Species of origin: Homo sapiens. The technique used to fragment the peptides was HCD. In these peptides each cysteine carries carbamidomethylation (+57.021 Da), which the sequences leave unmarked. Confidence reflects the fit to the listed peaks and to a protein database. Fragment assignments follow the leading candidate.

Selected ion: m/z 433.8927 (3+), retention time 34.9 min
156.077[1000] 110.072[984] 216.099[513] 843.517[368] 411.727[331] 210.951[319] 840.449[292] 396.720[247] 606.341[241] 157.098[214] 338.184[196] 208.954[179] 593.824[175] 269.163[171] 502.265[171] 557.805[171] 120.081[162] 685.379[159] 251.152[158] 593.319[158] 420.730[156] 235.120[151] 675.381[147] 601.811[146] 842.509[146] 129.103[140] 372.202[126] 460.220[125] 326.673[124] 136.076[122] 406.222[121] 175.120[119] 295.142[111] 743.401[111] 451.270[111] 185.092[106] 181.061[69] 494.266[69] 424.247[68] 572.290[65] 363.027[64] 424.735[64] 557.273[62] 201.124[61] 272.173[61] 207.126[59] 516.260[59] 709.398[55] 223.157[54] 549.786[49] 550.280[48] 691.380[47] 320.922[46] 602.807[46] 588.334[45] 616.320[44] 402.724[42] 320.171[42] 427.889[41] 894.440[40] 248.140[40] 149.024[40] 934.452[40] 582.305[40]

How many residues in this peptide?
Residues: 11.

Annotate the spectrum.
y1+ = 156.077; y2+ = 269.163; y3+ = 406.222; y5+ = 606.341; y6+ = 743.401; y6++ = 372.202; y7+ = 840.449; y7++ = 420.730; y8++ = 494.266; y10++ = 601.811; b2+ = 185.092; b4+ = 460.220; b5+ = 557.273; b8+ = 894.440; b9++ = 516.260; y2-H2O+ = 251.152; y5-H2O+ = 588.334; y7-H2O++ = 411.727; y9-NH3++ = 549.786; b3-H2O+ = 295.142; a2+ = 157.098; precursor-H2O+++ = 427.889; internal SL = 201.124; internal PH-CO = 207.126; internal SQ = 216.099; internal PH = 235.120; internal HSL-H2O = 320.171; internal HSL = 338.184; internal SLHL = 451.270; internal PHSLHL = 685.379; imm. H = 110.072; imm. F = 120.081

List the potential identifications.
- PSQFPHSLHLH - secure, 99%

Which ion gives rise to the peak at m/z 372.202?
The peak at m/z 372.202 belongs to y6++, i.e. the last 6 residues (HSLHLH), charge 2+.

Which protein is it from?
Gamma-tubulin complex component 5 (TUBGCP5, Q96RT8), residues 229 to 239.